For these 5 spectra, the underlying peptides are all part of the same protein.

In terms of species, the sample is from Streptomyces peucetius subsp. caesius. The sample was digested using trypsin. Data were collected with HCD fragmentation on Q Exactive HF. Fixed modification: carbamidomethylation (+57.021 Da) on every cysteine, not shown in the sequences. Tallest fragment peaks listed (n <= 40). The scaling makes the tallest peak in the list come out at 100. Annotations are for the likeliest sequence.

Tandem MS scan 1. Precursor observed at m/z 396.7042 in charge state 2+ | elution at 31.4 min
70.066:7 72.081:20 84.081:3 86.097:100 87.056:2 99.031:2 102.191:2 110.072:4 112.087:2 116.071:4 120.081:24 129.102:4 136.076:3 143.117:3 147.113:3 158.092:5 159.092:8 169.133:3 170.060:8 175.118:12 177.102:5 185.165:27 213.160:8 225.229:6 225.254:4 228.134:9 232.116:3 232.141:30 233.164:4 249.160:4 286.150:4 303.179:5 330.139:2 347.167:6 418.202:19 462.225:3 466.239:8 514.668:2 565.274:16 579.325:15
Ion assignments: 175.118 -> y(1) | 232.141 -> y(2) | 347.167 -> y(3) | 418.202 -> y(4) | 565.274 -> y(5) | 228.134 -> b(3) | 158.092 -> y(1)-NH3 | 330.139 -> y(3)-NH3 | 87.056 -> a(2) | 86.097 -> L/I immonium | 112.087 -> R-NH3 immonium | 120.081 -> F immonium
Peptide: GGLFADGR
Match probability: 99%

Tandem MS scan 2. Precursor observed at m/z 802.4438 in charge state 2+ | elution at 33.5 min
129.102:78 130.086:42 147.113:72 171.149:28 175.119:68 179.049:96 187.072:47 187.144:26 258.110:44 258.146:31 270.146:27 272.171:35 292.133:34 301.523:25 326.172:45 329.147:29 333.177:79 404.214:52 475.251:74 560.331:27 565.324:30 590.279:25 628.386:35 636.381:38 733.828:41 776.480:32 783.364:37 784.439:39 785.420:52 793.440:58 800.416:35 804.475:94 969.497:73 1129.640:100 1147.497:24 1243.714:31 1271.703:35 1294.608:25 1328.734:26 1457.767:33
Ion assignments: 147.113 -> y(1) | 333.177 -> y(3) | 404.214 -> y(4) | 475.251 -> y(5) | 590.279 -> y(6) | 800.416 -> y(8) | 636.381 -> b(6) | 804.475 -> b(8) | 1129.640 -> b(11) | 565.324 -> b(11) 2+ | 1271.703 -> b(13) | 1328.734 -> b(14) | 1457.767 -> b(15) | 129.102 -> y(1)-H2O | 130.086 -> y(1)-NH3 | 258.146 -> y(2)-H2O | 776.480 -> a(8) | 1243.714 -> a(13) | 793.440 -> precursor-H2O 2+ | 187.072 -> internal DA | 258.110 -> internal DAA | 270.146 -> internal APT | 326.172 -> internal PLD | 329.147 -> internal AAGE
Peptide: RPLAPTPAPLDAAGEK
Match probability: 99%

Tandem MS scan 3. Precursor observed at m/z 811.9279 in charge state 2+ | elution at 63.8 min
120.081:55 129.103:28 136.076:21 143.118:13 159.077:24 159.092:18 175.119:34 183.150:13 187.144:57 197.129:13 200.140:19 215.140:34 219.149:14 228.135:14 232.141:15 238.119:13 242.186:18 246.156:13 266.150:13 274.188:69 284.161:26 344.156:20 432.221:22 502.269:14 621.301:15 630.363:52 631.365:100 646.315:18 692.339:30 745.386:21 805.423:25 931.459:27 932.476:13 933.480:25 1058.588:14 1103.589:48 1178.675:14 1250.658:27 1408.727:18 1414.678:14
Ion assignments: 175.119 -> y(1) | 274.188 -> y(2) | 621.301 -> y(5) | 692.339 -> y(6) | 805.423 -> y(7) | 933.480 -> y(8) | 1250.658 -> y(11) | 1408.727 -> y(13) | 215.140 -> b(2) | 197.129 -> b(2)-H2O | 284.161 -> b(3)-H2O | 502.269 -> b(5)-H2O | 187.144 -> a(2) | 159.077 -> internal SA | 120.081 -> F immonium
Peptide: TLSAFGLQLATMDVR
Match probability: 90%

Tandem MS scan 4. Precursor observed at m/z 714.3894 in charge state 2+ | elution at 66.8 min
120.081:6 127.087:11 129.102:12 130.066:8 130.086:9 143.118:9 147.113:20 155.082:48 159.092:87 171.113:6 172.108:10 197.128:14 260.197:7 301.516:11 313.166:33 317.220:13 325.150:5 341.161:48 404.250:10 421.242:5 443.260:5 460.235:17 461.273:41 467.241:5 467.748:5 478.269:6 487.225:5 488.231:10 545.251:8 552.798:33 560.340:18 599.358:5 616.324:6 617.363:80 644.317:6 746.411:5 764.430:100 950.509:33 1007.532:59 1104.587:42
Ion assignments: 147.113 -> y(1) | 260.197 -> y(2) | 317.220 -> y(3) | 404.250 -> y(4) | 461.273 -> y(5) | 560.340 -> y(6) | 617.363 -> y(7) | 764.430 -> y(8) | 950.509 -> y(9) | 1007.532 -> y(10) | 1104.587 -> y(11) | 552.798 -> y(11) 2+ | 421.242 -> b(4) | 478.269 -> b(5) | 129.102 -> y(1)-H2O | 130.086 -> y(1)-NH3 | 443.260 -> y(5)-H2O | 599.358 -> y(7)-H2O | 467.241 -> y(9)-NH3 2+ | 197.128 -> a(2) | 127.087 -> internal PG-CO | 143.118 -> internal GL-CO | 155.082 -> internal PG | 171.113 -> internal GL | 341.161 -> internal PGW | 488.231 -> internal PGWF | 545.251 -> internal PGWFG | 644.317 -> internal PGWFGV | 120.081 -> F immonium | 159.092 -> W immonium
Peptide: (pyro)-QIVPGWFGVGSGLK
Match probability: 99%

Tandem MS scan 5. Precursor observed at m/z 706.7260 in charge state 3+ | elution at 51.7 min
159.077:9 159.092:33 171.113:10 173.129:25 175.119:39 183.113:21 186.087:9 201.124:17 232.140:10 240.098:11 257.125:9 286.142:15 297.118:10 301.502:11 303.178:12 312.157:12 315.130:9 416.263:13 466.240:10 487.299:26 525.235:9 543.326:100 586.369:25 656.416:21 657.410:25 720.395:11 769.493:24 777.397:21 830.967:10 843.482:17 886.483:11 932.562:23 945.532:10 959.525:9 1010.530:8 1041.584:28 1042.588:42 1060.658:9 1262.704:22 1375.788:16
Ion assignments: 175.119 -> y(1) | 543.326 -> y(5) | 656.416 -> y(6) | 769.493 -> y(7) | 932.562 -> y(8) | 1060.658 -> y(9) | 1262.704 -> y(11) | 1375.788 -> y(12) | 830.967 -> y(15) 2+ | 959.525 -> y(17) 2+ | 201.124 -> b(2) | 886.483 -> y(16)-NH3 2+ | 183.113 -> b(2)-H2O | 312.157 -> b(3)-H2O | 173.129 -> a(2) | 186.087 -> internal QG | 286.142 -> internal GEV | 297.118 -> internal EQG-H2O | 315.130 -> internal EQG
Peptide: VTEQGEVISDKYLIPSLAR
Match probability: 90%

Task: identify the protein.
Phosphoenolpyruvate carboxylase (ppc, A0ABY6I6E5).

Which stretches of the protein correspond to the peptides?
GGLFADGR (374-381), TLSAFGLQLATMDVR (388-402), RPLAPTPAPLDAAGEK (446-461), VTEQGEVISDKYLIPSLAR (631-649), QIVPGWFGVGSGLK (752-765).

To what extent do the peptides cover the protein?
Sequence coverage is 8% (72 of 909 residues).